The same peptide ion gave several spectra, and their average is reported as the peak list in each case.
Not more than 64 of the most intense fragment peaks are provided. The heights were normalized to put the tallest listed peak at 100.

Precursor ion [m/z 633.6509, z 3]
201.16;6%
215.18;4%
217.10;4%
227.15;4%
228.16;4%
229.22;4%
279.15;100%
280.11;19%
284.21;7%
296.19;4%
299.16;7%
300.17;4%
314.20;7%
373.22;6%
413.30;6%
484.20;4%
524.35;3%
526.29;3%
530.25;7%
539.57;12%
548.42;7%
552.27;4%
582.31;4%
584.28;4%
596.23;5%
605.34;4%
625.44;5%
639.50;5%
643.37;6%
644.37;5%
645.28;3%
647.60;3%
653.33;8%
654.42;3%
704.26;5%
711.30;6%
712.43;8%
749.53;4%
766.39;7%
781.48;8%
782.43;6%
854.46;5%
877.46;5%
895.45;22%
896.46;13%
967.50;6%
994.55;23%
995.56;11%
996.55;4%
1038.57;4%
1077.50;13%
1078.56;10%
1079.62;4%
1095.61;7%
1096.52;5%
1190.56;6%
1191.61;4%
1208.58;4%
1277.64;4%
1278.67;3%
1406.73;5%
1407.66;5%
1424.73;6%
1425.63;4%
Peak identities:
* 279.15 = y2
* 552.27 = b5
* 653.33 = b6
* 766.39 = b7
* 895.45 = b8
* 994.55 = b9
* 1095.61 = b10
* 548.42 = b10(2+)
* 1208.58 = b11
* 1424.73 = b13
* 877.46 = b8-H2O
* 1077.50 = b10-H2O
* 539.57 = b10-H2O(2+)
* 1277.64 = b12-H2O
* 1406.73 = b13-H2O
* 654.42 = b6 iso1
* 896.46 = b8 iso1
* 995.56 = b9 iso1
* 1078.56 = b10-H2O iso1
* 1096.52 = b10 iso1
* 1278.67 = b12-H2O iso1
* 1407.66 = b13-H2O iso1
* 1425.63 = b13 iso1
Suggested sequence: AIDDHTLEVTLSEPVPY
Match confidence: 99%
Runners-up: nothing close
Modifications: none | Calculated mass: 1897.9309 Da | From protein: Periplasmic oligopeptide-binding protein OppA (oppA, P23843) | Residues: 164-180

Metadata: The sample was sourced from Escherichia coli. Method used for fragmentation: HCD. Fragment masses are of low resolution, good to about 0.5 m/z.